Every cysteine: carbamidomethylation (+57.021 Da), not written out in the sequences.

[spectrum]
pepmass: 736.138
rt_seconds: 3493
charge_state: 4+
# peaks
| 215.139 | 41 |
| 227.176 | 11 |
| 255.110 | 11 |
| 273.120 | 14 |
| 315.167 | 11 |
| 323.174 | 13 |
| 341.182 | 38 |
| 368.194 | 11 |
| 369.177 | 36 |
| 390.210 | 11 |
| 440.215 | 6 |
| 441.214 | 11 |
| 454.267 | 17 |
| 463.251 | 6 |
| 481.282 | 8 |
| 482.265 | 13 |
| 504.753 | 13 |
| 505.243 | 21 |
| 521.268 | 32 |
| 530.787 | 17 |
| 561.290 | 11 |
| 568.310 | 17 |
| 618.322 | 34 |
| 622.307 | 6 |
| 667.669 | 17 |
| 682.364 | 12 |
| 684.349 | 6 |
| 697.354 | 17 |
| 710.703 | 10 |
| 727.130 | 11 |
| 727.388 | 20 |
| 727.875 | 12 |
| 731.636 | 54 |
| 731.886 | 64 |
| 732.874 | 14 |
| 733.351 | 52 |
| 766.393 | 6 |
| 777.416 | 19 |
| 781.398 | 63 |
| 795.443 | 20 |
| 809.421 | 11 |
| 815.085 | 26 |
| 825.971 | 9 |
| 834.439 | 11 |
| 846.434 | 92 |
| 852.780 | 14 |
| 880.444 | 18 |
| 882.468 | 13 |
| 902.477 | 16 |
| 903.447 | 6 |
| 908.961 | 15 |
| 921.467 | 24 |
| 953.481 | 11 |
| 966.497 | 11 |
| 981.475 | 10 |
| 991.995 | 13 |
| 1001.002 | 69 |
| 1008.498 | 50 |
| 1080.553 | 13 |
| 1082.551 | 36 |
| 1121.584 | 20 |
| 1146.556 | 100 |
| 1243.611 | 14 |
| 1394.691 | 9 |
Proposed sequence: QGSLINSLKPSGPTPASGQLSSGDKASGTAK (very high, 99%)
Modified residues: none
Calculated monoisotopic mass: 2940.5152 Da
Bond coverage: 15 of 30
Species: Homo sapiens
Precursor neutral mass: 2940.523 Da
Order not fixed by the main ion series: Q1-S3, N6-K9, P10-S11, P13-T14, S17-Q19, D24-A26, S27-K31
Ion assignments: y5 (463.251) | y8 (777.416) | y9 (834.439) | y10 (921.467) | y11 (1008.498) | y11(2+) (504.753) | y12 (1121.584) | y12(2+) (561.290) | y15(2+) (697.354) | y16(2+) (732.874) | y17(2+) (781.398) | y17(3+) (521.268) | y19(2+) (880.444) | y20(2+) (908.961) | y22(2+) (1001.002) | y22(3+) (667.669) | y26(3+) (815.085) | y27(3+) (852.780) | b3 (273.120) | y10-H2O (903.447) | y22-H2O(2+) (991.995) | b3-H2O (255.110) | b4-H2O (368.194) | b4-NH3 (369.177) | b5-H2O (481.282) | b5-NH3 (482.265) | b8-H2O (795.443) | b19-NH3(2+) (902.477) | prec-H2O(4+) (731.636) | prec-NH3(4+) (731.886) | int. LI (227.176) | int. INS (315.167) | int. PSGPT (440.215) | int. PASGQ (441.214)

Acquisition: In terms of species, the sample is from Homo sapiens. Recorded for this sample: treatment: SP1 motif DNA; method: label-free; reduction/alkylation: TCEP and MMTS. Proteolysis was carried out with trypsin. The fragments were produced by HCD.